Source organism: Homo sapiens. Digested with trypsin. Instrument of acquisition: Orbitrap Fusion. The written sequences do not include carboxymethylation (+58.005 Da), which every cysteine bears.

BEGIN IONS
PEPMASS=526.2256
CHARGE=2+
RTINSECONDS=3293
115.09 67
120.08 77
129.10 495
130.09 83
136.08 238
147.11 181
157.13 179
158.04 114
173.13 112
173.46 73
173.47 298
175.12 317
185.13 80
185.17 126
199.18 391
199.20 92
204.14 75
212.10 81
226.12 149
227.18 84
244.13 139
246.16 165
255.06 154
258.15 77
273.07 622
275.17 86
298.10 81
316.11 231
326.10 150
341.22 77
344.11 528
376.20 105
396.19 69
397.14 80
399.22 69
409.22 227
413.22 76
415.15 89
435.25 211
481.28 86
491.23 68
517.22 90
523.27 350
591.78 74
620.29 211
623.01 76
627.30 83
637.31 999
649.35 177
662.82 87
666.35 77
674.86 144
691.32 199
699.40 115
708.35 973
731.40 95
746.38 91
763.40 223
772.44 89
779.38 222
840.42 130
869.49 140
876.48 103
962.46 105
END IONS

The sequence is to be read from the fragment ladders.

At charge 2+, a precursor m/z of 526.2256 gives a neutral mass of 1050.437 Da.

y series (read from the C-terminus; start 19.018, water plus a proton):
y1 175.12: +156.10 = R
y2 246.16: +71.04 = A
y3 409.22: +163.06 = Y
y4 523.27: +114.05 = N
y5 637.31: +114.04 = N
y6 708.35: +71.04 = A
y7 779.38: +71.03 = A
From the last y ion to the intact peptide (MH+): 272.06 = residues not identified by this step

b series, N-terminal residue first, counted from a proton (1.007):
b1 158.04: +157.03 = E with the terminal +27.99
b2 273.07: +115.03 = D
b3 344.11: +71.04 = A
b4 415.15: +71.04 = A

The peptide (fo)-EDAANNYAR is the match, with a theoretical mass of 1050.437 Da.

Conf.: 85%
Peak annotations:
y1 +R 175.12
y2 +A 246.16
y3 +Y 409.22
y4 +N 523.27
y5 +N 637.31
y6 +A 708.35
y7 +A 779.38
b1 +(fo)-E 158.04
b2 +D 273.07
b3 +A 344.11
b4 +A 415.15
y5-NH3 620.29
y6-NH3 691.32
b2-H2O 255.06
b3-H2O 326.10
b4-H2O 397.14
a3 316.11
precursor-H2O 2+ 517.22
immonium Y 136.08